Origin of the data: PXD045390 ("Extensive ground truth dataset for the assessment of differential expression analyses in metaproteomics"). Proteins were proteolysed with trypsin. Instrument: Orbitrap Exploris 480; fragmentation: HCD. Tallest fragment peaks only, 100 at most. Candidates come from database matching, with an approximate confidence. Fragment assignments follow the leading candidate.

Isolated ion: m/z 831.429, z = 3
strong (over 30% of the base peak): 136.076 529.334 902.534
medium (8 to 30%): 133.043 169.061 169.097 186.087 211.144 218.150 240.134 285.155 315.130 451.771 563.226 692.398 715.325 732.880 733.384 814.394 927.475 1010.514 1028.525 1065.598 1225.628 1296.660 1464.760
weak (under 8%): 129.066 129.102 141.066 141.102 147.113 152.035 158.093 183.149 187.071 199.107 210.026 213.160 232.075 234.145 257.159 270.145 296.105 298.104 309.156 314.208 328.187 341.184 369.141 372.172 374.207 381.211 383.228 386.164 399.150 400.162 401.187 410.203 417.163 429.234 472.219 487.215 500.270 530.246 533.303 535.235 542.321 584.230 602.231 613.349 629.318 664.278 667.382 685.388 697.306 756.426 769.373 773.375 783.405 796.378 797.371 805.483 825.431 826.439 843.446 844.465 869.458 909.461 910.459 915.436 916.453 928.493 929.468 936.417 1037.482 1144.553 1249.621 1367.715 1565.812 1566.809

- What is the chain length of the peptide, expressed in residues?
  Residue count: 23.

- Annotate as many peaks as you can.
  - y1 +K, 147.113
- y2 +A, 218.150
- y5 +PTI, 529.334
- y6 +Y, 692.398
- y7 +L, 805.483
- y8 +P, 902.534
- y8^2, 451.771
- y9 +Y, 1065.598
- y9^2, 533.303
- y10 +C[Carbamidomethyl], 1225.628
- y11 +A, 1296.660
- y12 +A, 1367.715
- y13 +P, 1464.760
- y13^2, 732.880
- y14 +T, 1565.812
- y14^2, 783.405
- b2 +GQ, 186.087
- b3 +E, 315.130
- b4 +A, 386.164
- b5 +T, 487.215
- b7 +DI, 715.325
- b8 +V, 814.394
- b9 +L, 927.475
- b10 +T, 1028.525
- y1-18, 129.102
- y3-17, 314.208
- b2-17, 169.061
- b3-17, 298.104
- b4-17, 369.141
- b6-18, 584.230
- b8-18, 796.378
- b8-17, 797.371
- b9-18, 909.461
- b9-17, 910.459
- b10-18, 1010.514
- a2, 158.093
- precursor-18^3, 825.431
- internal PA-28, 141.102
- internal PA, 169.097
- internal PL-28, 183.149
- internal TP, 199.107
- internal PL, 211.144
- internal IV, 213.160
- internal AC[Carbamidomethyl], 232.075
- internal PAA, 240.134
- internal TPA, 270.145
- internal DIV, 328.187
- internal TPAA, 341.184
- internal YPL, 374.207
- internal LTPA, 383.228
- internal PAAC[Carbamidomethyl], 400.162
- internal EATD, 417.163
- internal TDIV, 429.234
- internal PAAC[Carbamidomethyl]Y, 563.226
- internal PLYPTI, 685.388
- immonium C(cam), 133.043
- immonium Y, 136.076
- y13^2 iso1, 733.384
- y14 iso1, 1566.809

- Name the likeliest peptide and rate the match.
  1. GQEATDIVLTPAAC[Carbamidomethyl]YPLYPTIAK - 99%

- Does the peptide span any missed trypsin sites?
  There are none.

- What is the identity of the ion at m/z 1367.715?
  The ion at m/z 1367.715 is y12, corresponding to the last 12 residues (AACYPLYPTIAK), charge 1+.

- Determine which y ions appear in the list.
  y1, y2, y5, y6, y7, y8, y9, y10, y11, y12, y13 and y14.

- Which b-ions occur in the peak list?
  b2, b3, b4, b5, b7, b8, b9 and b10.